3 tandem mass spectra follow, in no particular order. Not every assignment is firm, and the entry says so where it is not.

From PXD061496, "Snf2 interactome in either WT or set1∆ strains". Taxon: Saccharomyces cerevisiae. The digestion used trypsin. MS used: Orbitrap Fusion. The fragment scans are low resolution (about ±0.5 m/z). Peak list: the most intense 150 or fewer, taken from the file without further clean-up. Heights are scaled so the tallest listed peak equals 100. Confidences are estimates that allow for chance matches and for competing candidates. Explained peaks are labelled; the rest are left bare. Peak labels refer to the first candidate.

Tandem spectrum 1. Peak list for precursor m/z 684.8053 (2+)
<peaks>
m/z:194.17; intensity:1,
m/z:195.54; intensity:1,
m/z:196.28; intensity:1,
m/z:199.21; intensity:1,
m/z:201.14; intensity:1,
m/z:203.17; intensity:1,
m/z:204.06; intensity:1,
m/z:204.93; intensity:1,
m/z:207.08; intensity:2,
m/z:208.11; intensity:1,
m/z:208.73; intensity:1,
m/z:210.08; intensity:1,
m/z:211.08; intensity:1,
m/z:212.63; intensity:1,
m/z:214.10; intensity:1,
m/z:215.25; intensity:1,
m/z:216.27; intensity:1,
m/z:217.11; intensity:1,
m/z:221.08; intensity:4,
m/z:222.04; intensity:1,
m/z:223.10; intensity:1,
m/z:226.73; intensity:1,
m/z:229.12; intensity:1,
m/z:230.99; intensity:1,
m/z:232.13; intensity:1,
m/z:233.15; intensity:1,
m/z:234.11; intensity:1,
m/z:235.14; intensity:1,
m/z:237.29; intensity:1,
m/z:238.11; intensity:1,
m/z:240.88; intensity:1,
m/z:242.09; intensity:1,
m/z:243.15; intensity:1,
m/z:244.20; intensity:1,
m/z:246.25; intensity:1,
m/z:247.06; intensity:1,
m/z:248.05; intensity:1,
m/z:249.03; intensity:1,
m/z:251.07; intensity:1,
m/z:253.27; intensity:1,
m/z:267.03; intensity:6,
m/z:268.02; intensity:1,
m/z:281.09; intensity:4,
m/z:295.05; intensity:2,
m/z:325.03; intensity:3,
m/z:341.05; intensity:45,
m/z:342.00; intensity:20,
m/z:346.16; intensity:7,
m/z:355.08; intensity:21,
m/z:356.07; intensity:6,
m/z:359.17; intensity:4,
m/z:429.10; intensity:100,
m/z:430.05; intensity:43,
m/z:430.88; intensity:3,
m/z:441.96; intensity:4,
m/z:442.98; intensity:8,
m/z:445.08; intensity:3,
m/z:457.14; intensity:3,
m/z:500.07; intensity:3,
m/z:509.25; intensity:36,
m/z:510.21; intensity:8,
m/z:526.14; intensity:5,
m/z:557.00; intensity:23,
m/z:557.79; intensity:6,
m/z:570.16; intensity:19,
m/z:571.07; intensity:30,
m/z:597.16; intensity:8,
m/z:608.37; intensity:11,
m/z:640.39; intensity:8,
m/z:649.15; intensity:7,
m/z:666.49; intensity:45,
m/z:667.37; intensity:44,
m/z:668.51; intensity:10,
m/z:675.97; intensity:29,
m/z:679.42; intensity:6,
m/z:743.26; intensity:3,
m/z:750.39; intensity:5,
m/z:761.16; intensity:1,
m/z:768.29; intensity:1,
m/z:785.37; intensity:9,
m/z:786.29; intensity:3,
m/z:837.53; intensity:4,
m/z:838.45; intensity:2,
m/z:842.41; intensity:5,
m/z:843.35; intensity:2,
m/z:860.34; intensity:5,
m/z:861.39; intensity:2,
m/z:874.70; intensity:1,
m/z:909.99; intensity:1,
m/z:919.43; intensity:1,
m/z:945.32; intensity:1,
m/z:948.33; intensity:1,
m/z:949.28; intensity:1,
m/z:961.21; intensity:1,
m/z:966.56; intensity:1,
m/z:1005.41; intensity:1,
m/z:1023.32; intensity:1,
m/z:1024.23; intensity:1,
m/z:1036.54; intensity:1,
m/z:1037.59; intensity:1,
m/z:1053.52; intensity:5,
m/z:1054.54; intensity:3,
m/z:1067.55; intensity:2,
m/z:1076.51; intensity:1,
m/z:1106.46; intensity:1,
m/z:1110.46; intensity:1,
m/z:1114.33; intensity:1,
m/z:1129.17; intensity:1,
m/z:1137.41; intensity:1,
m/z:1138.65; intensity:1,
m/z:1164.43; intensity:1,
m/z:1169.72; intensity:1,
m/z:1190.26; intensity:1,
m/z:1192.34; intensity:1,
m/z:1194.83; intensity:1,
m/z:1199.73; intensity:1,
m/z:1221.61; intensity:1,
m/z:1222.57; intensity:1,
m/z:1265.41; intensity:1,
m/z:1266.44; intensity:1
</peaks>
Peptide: unidentified

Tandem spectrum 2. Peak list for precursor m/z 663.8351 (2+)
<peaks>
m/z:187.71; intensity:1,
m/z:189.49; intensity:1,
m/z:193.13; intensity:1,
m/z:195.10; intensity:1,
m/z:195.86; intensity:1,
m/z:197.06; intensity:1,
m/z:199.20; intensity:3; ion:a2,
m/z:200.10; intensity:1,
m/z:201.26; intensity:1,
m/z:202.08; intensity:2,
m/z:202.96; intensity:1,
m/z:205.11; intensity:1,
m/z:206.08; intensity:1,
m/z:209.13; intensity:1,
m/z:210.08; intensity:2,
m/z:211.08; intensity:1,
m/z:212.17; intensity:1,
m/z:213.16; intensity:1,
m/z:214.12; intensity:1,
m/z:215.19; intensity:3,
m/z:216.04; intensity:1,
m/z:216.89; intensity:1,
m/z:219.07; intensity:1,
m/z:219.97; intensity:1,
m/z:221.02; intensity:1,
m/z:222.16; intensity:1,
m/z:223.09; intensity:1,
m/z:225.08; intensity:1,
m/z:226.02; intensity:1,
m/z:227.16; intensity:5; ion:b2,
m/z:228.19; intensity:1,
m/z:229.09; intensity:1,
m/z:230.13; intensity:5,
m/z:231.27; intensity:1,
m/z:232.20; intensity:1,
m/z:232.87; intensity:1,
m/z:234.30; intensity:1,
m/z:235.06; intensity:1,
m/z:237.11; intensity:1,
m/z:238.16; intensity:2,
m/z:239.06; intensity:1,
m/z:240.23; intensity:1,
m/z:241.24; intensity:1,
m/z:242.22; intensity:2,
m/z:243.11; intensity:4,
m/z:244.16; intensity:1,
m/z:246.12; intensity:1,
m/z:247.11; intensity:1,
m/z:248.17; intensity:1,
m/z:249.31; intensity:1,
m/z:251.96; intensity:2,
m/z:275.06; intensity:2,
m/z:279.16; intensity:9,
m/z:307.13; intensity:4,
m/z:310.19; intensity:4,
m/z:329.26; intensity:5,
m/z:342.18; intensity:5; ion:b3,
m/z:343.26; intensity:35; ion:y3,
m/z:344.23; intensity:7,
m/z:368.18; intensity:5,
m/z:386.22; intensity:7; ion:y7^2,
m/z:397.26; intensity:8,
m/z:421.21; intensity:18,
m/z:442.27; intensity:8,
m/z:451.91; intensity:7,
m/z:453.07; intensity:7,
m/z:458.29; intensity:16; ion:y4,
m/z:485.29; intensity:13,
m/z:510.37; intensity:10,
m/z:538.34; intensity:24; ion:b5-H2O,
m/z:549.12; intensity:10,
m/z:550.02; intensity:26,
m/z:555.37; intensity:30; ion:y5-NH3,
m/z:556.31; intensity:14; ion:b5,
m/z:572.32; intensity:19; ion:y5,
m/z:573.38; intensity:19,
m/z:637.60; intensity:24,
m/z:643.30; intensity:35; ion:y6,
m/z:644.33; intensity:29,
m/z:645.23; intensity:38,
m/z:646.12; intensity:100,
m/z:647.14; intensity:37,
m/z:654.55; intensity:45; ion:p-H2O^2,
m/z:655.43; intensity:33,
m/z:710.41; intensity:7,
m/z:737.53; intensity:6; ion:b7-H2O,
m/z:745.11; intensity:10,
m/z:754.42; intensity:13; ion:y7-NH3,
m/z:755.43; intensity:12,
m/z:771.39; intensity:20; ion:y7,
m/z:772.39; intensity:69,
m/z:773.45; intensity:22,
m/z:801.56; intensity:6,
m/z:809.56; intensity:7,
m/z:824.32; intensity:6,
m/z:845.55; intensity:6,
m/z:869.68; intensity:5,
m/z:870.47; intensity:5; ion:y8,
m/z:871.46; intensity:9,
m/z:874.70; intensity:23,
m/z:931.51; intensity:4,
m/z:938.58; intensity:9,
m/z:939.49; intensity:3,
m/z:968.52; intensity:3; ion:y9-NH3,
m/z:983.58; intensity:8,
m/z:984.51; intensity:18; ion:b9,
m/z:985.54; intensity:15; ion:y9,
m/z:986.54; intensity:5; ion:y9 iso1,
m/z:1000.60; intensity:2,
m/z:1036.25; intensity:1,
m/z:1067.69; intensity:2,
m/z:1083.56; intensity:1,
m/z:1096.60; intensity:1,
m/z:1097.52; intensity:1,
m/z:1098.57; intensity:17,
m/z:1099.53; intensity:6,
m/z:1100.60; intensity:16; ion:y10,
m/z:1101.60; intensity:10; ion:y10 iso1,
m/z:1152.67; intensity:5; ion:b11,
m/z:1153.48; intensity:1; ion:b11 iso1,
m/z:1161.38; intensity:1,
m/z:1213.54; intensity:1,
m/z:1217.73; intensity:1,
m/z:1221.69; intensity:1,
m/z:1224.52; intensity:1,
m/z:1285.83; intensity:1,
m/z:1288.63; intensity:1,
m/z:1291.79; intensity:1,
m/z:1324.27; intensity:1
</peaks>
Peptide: LLDN(+0.98)VQANDPAR
Confidence: 0.65
Runners-up: LLDNVQAN(+0.98)DPAR, probability 0.20; LLDNVQ(+0.98)ANDPAR, probability 0.10
Positional isomers that this scan does not fully resolve.
Source protein: Transcription regulatory protein SNF12 (SNF12, P53628)
Organism: Saccharomyces cerevisiae

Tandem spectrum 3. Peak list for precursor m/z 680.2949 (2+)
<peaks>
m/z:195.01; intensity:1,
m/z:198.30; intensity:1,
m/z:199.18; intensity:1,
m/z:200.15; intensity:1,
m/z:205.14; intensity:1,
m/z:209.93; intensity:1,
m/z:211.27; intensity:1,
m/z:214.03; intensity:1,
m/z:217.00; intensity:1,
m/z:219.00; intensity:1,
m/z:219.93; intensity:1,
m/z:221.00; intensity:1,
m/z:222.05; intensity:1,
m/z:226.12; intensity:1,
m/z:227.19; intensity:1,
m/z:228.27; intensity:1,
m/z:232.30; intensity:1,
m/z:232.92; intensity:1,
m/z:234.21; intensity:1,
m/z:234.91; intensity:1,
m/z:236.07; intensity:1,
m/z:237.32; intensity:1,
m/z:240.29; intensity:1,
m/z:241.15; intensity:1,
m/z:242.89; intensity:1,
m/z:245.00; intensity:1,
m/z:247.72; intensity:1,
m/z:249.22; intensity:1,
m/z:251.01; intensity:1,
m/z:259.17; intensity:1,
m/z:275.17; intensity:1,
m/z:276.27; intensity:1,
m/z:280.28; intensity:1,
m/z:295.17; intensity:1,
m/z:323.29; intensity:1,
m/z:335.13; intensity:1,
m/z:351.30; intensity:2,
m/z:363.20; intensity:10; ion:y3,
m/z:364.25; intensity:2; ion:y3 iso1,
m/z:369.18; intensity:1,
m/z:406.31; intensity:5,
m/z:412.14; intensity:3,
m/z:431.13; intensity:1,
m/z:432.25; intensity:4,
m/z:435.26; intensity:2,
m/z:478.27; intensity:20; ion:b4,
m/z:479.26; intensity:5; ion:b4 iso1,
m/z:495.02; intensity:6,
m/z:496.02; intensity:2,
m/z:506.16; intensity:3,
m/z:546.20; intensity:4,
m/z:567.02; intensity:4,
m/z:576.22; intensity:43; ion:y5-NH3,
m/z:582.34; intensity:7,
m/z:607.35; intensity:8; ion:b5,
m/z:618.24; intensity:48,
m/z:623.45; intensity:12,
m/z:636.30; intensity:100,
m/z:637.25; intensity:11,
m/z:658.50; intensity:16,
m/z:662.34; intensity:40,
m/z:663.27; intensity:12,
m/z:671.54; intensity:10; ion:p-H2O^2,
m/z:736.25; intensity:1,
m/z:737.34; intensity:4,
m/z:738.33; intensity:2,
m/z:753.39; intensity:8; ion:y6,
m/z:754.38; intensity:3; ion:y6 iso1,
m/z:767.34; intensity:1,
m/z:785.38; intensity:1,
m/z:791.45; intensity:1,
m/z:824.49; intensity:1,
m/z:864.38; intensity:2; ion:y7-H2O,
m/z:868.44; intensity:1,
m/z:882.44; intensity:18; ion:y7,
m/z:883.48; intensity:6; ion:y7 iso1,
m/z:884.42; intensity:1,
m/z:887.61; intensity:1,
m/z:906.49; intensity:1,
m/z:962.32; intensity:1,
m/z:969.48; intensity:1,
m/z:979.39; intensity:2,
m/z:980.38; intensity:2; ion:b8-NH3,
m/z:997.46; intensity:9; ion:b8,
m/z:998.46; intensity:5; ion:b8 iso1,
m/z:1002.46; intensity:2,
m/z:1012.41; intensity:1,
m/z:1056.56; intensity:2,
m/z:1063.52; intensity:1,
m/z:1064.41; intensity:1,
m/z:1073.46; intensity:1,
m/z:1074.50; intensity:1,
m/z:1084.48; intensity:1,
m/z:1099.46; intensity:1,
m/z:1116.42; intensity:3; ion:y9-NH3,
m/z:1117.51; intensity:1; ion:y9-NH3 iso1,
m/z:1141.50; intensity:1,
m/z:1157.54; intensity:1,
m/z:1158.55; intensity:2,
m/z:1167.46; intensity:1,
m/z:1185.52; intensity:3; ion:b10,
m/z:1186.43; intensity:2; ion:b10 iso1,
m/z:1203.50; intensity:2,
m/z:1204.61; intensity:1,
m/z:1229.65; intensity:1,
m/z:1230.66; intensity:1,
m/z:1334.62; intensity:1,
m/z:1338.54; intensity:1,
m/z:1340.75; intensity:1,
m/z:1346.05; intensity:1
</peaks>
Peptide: LLNDEC(+57.02)TESTR and a sodium ion in place of a proton (+21.982 Da), position not fixed by the fragments
Confidence: 0.90
Source protein: Transcription regulatory protein SNF2 (SNF2, P22082)
Organism: Saccharomyces cerevisiae